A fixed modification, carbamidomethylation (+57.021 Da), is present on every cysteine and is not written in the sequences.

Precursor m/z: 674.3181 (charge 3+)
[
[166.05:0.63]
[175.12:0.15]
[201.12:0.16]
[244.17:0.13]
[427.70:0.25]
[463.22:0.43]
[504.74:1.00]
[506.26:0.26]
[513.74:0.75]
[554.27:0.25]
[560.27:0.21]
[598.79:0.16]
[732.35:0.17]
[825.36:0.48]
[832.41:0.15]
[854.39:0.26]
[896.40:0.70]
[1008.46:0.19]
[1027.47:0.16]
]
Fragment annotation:
y1 166.05
y2-CH4SO 201.12
b8++ 427.70
b9++ 463.22
b10-H2O++ 504.74
b10++ 513.74
b11-H2O++ 554.27
b12++ 598.79
y7 825.36
y8-CH4SO 832.41
b8 854.39
y8 896.40
b10-H2O 1008.46
Call: HYRGPAGDATVASEKESVM[+15.9949] [highly likely]
Calculated monoisotopic mass: 2019.9320 Da | Mass error: +0.2 ppm | Intensity explained: 83% | Taxon: Homo sapiens | Neutral mass: 2019.932 Da

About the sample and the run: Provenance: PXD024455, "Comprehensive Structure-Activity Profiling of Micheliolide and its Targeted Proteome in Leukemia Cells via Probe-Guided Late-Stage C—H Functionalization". The sample was sourced from Homo sapiens. Sample details: strain: M9-ENL1; material: cell lysate; extract: neutravidin pull-down with biotinylated micheliolide probe. Peptides were generated by digestion with trypsin. The fragmentation method was HCD, and the measurements were made on Q Exactive Plus.